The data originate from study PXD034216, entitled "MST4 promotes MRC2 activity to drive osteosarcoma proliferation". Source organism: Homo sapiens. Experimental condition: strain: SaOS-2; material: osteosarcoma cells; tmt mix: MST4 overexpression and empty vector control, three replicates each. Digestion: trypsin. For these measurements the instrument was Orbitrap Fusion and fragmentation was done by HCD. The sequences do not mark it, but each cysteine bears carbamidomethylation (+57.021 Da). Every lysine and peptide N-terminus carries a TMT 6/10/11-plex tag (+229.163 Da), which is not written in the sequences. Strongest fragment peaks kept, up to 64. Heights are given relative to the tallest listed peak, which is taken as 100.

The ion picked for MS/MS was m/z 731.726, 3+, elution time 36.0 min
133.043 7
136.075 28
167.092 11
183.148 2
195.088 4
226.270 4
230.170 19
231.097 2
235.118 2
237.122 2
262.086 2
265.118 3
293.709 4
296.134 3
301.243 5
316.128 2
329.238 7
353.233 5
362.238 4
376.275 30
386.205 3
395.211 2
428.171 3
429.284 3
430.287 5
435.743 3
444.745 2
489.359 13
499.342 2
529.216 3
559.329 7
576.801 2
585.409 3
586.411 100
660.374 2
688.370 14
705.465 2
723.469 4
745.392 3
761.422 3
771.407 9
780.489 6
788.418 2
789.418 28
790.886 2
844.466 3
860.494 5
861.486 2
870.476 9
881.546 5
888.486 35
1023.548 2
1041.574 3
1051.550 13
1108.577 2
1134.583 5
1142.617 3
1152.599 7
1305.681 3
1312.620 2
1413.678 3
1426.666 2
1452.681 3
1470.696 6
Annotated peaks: 376.275 = y1 +K; 489.359 = y2 +L; 586.411 = y3 +P; 293.709 = y3^2+; 723.469 = y4 +H; 362.238 = y4^2+; 780.489 = y5 +G; 881.546 = y6 +T; 1041.574 = y7 +C; 1142.617 = y8 +T; 1305.681 = y9 +Y; 329.238 = b1 +V; 430.287 = b2 +T; 559.329 = b3 +E; 688.370 = b4 +E; 789.418 = b5 +T; 888.486 = b6 +V; 1051.550 = b7 +Y; 1152.599 = b8 +T; 1312.620 = b9 +C; 1413.678 = b10 +T; 1470.696 = b11 +G; 705.465 = y4-H2O; 771.407 = b5-H2O; 870.476 = b6-H2O; 1134.583 = b8-H2O; 1452.681 = b11-H2O; 301.243 = a1; 660.374 = a4; 761.422 = a5; 860.494 = a6; 1023.548 = a7; 167.092 = internal GH-CO; 195.088 = internal GH; 231.097 = internal TE; 235.118 = internal HP; 237.122 = internal YT-CO; 262.086 = internal TC; 265.118 = internal YT; 296.134 = internal TGH; 133.043 = imm. C(cam); 136.075 = imm. Y; 230.170 = whole tag
Proposed peptides:
  VTEETVYTCTGHPLK (99%)
Mods: only the fixed ones
Share of listed intensity explained: 89%
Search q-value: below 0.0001
Source protein: Replication factor C subunit 5 (RFC5, P40937)
Organism: Homo sapiens
Observed mass: 2192.156 Da
Order taken from the database: none